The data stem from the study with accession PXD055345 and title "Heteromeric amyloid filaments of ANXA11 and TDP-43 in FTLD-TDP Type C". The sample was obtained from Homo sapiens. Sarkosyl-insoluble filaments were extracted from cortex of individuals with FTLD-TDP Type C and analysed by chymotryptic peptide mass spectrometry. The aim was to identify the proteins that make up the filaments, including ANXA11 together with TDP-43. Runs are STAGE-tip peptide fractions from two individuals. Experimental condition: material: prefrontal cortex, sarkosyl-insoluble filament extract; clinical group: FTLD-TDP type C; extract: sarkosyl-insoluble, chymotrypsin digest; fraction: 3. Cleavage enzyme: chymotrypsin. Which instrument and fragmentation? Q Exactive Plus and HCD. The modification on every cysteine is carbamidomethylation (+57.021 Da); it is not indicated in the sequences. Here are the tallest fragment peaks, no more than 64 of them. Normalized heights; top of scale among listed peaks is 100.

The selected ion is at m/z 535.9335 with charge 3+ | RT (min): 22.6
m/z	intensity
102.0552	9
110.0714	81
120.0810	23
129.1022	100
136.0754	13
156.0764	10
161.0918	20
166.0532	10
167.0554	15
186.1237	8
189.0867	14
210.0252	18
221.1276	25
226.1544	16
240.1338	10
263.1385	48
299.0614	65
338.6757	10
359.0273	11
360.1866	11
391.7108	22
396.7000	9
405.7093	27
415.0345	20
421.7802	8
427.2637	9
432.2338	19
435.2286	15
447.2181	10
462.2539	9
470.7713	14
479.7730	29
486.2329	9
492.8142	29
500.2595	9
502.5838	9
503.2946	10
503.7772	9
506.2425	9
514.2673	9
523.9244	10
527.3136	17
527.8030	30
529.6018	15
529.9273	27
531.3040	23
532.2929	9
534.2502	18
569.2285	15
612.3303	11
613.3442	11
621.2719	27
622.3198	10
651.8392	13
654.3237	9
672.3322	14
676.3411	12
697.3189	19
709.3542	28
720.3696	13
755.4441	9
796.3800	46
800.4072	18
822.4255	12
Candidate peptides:
1. TSN[Deamidated]HQKISSGKSSPF (prob. 90%)
2. TSNHQ[Deamidated]KISSGKSSPF (prob. 5%)
Mods: deamidation on N3; Formula: C68H108N20O25; Matched intensity: 33%; Bonds covered: 8 of 14; Residues whose order the peaks leave open: T1-S2, H4-Q5, G10-S13, P14-F15
Peak labels (first sequence):
110.0714 immonium H
263.1385 y(2)
796.3800 y(8)
709.3542 y(7)
529.9273 parent-H2O 3+
405.7093 b(7) 2+
120.0810 immonium F
161.0918 a(2)
697.3189 b(6)
569.2285 b(5)
672.3322 b(13) 2+
189.0867 b(2)
651.8392 y(12) 2+
360.1866 int(SSGK)
622.3198 y(6)
396.7000 b(7)-H2O 2+